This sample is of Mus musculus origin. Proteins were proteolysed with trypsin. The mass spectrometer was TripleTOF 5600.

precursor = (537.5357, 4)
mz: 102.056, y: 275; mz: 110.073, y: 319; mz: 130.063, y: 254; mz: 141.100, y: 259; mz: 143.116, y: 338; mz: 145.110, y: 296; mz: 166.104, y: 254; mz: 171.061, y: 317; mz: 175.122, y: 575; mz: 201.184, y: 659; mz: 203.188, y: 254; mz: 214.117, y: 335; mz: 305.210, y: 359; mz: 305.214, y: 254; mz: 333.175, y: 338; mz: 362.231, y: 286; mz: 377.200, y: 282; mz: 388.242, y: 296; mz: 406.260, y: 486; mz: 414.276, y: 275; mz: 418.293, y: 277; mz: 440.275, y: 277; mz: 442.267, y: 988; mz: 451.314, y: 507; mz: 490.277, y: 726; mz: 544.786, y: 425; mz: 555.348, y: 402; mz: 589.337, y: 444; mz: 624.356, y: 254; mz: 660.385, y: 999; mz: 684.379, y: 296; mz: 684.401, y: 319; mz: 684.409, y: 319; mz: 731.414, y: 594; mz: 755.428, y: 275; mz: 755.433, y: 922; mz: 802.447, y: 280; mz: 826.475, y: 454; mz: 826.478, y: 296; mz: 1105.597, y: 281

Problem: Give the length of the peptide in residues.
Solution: The peptide has 17 residues.

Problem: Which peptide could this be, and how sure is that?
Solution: [iTRAQ8plex]-HIEAAFDQEAAAVLMAR, 90%

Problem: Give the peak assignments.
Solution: 175.122 is y1 | 377.200 is y3 | 490.277 is y4 | 660.385 is y6 | 731.414 is y7 | 802.447 is y8 | 442.267 is b1 | 555.348 is b2 | 684.401 is b3 | 755.433 is b4 | 826.475 is b5 | 544.786 is b7²⁺ | 414.276 is a1 | 214.117 is int. AAA | 102.056 is imm(E) | 110.073 is imm(H) | 305.214 is intact tag